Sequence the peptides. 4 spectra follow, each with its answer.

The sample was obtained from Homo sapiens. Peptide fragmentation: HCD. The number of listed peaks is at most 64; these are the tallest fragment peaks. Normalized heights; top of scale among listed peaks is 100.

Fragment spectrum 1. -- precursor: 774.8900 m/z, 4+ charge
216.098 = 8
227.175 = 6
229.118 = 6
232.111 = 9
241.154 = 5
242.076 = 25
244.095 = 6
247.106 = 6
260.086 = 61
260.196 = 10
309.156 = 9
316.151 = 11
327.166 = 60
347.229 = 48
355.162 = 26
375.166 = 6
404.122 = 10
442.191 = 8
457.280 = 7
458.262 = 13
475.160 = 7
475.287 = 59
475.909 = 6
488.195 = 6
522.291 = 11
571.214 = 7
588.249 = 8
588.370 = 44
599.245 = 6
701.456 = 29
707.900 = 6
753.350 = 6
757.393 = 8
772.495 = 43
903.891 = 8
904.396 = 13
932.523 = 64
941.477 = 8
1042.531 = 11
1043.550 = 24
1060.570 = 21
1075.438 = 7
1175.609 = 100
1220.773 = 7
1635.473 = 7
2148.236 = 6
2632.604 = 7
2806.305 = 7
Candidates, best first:
#1 KGDPGYPGPAGPKGNRGDSIDQC(+57.02)ALIQSIK (fairly high)
Theoretical neutral mass: 3095.5458 Da
Explained intensity: 67%
Species: Homo sapiens
Fragment matches: int(QS) = 216.10 | int(LI) = 227.18 | int(ID) = 229.12 | int(GDS-H2O) = 242.08 | int(DQ) = 244.10 | int(GDS) = 260.09 | y2 = 260.20 | int(DSI) = 316.15 | y3 = 347.23 | int(GYPG) = 375.17 | int(DQC(+57.02)) = 404.12 | y4-H2O = 457.28 | y4-NH3 = 458.26 | int(DQC(+57.02)A) = 475.16 | y4 = 475.29 | y5 = 588.37 | y6 = 701.46 | y7 = 772.50 | y8 = 932.52 | y9-NH3 = 1043.55 | y10 = 1175.61

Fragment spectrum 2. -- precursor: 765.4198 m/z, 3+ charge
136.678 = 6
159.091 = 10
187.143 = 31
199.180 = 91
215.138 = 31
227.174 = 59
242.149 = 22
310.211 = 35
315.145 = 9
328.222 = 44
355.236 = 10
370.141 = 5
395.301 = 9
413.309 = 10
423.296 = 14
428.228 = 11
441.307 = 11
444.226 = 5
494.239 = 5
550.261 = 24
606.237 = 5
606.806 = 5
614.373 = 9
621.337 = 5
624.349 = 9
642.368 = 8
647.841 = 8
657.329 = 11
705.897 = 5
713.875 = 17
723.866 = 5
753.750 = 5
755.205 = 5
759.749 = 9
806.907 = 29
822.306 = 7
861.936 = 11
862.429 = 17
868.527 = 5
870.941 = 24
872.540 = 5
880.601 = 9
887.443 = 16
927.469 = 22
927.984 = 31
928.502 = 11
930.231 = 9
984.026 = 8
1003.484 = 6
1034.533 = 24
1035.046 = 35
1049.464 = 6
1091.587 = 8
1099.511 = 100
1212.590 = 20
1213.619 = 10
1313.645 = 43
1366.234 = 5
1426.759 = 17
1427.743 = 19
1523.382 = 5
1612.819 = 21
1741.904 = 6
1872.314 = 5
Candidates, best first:
#1 ILTILQWLTLPDHERPSVY (high)
Theoretical neutral mass: 2293.2471 Da
Explained intensity: 76%
Species: Homo sapiens
Fragment matches: imm W = 159.09 | int(LT-CO) = 187.14 | a2 = 199.18 | int(LT) = 215.14 | b2 = 227.17 | int(LQ) = 242.15 | b3-H2O = 310.21 | int(QW) = 315.15 | b3 = 328.22 | int(ILQ) = 355.24 | a4 = 413.31 | b4-H2O = 423.30 | int(LQW) = 428.23 | b4 = 441.31 | y7²⁺ = 444.23 | y9²⁺ = 550.26 | y10²⁺ = 606.81 | y5 = 621.34 | y11²⁺ = 657.33 | y12²⁺ = 713.88 | precursor-NH3³⁺ = 759.75 | y13²⁺ = 806.91 | y14-H2O²⁺ = 861.94 | y14-NH3²⁺ = 862.43 | b7 = 868.53 | y14²⁺ = 870.94 | y7 = 887.44 | y15²⁺ = 927.47 | y16²⁺ = 984.03 | y17²⁺ = 1034.53 | y9 = 1099.51 | y10 = 1212.59 | y11 = 1313.65 | y12 = 1426.76 | y13 = 1612.82

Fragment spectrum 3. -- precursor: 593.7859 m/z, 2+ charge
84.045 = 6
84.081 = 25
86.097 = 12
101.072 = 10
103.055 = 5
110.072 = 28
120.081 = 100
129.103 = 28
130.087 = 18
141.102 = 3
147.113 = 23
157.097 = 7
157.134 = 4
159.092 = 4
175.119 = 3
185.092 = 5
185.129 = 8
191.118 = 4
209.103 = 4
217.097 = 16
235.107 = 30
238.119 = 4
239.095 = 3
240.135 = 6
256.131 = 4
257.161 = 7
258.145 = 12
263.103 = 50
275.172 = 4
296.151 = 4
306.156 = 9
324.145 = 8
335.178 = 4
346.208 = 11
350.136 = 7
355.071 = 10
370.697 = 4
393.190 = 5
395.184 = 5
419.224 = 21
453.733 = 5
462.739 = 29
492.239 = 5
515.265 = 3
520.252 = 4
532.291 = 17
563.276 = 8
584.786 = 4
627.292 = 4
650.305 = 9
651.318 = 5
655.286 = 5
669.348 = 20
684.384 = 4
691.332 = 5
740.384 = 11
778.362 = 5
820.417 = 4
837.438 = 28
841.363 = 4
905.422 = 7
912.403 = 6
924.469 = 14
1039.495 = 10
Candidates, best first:
#1 FDSPAHWAQK (high)
Theoretical neutral mass: 1185.5567 Da
Explained intensity: 86%
Species: Homo sapiens
Fragment matches: imm Q-NH3 = 84.05 | imm K-NH3 = 84.08 | imm Q = 101.07 | imm H = 110.07 | imm F = 120.08 | y1-H2O = 129.10 | y1-NH3 = 130.09 | y1 = 147.11 | int(SP-CO) = 157.10 | imm W = 159.09 | int(SP) = 185.09 | int(AH) = 209.10 | a2 = 235.11 | int(SPA-H2O) = 238.12 | int(SPA) = 256.13 | y2-H2O = 257.16 | y2-NH3 = 258.15 | b2 = 263.10 | y2 = 275.17 | int(HW-CO) = 296.15 | int(PAH) = 306.16 | int(HW) = 324.15 | y5²⁺ = 335.18 | y3 = 346.21 | b3 = 350.14 | y6²⁺ = 370.70 | int(SPAH) = 393.19 | int(AHW) = 395.18 | y7²⁺ = 419.22 | y8-H2O²⁺ = 453.73 | y8²⁺ = 462.74 | int(PAHW) = 492.24 | y4-NH3 = 515.27 | y9²⁺ = 520.25 | y4 = 532.29 | int(PAHWA) = 563.28 | precursor-H2O²⁺ = 584.79 | a6 = 627.29 | b6 = 655.29 | y5 = 669.35 | int(PAHWAQ) = 691.33 | y6 = 740.38 | y7-NH3 = 820.42 | y7 = 837.44 | b7 = 841.36 | b8 = 912.40 | y8 = 924.47 | y9 = 1039.50

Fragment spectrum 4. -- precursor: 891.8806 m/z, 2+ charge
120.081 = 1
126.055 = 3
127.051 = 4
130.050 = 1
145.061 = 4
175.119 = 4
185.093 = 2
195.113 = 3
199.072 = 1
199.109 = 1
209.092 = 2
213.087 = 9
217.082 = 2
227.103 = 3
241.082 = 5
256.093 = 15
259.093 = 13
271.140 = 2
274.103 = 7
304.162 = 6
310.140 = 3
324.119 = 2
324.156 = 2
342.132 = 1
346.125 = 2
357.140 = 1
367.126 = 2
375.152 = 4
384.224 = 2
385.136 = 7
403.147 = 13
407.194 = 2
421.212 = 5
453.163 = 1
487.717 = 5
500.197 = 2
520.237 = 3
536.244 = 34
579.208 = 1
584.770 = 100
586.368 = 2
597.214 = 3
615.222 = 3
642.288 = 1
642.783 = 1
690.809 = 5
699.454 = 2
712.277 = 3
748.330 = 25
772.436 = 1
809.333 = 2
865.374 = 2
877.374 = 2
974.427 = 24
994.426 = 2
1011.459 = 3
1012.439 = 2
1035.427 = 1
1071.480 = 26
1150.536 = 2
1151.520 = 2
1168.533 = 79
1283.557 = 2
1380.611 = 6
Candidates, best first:
#1 GSEEPDPPPEPMSEER (high)
Theoretical neutral mass: 1781.7414 Da
Explained intensity: 92%
Species: Homo sapiens
Fragment matches: b2-H2O = 127.05 | b2 = 145.06 | y1 = 175.12 | int(PD-CO) = 185.09 | int(PP) = 195.11 | int(SE-H2O) = 199.07 | int(EP-CO) = 199.11 | int(EP-H2O) = 209.09 | int(PD) = 213.09 | int(SE) = 217.08 | int(EP) = 227.10 | int(EE-H2O) = 241.08 | b3-H2O = 256.09 | int(EE) = 259.09 | b3 = 274.10 | y2 = 304.16 | int(PDP) = 310.14 | int(EPD-H2O) = 324.12 | int(PPE) = 324.16 | int(EPD) = 342.13 | int(SEE) = 346.13 | a4 = 375.15 | b4-H2O = 385.14 | b4 = 403.15 | int(PDPP) = 407.19 | y8²⁺ = 487.72 | b5 = 500.20 | y4 = 520.24 | y9²⁺ = 536.24 | y10²⁺ = 584.77 | b6-H2O = 597.21 | b6 = 615.22 | y11²⁺ = 642.29 | y12²⁺ = 690.81 | b7 = 712.28 | y6 = 748.33 | b8 = 809.33 | y7 = 877.37 | y8 = 974.43 | b10 = 1035.43 | y9 = 1071.48 | y10 = 1168.53 | y11 = 1283.56 | y12 = 1380.61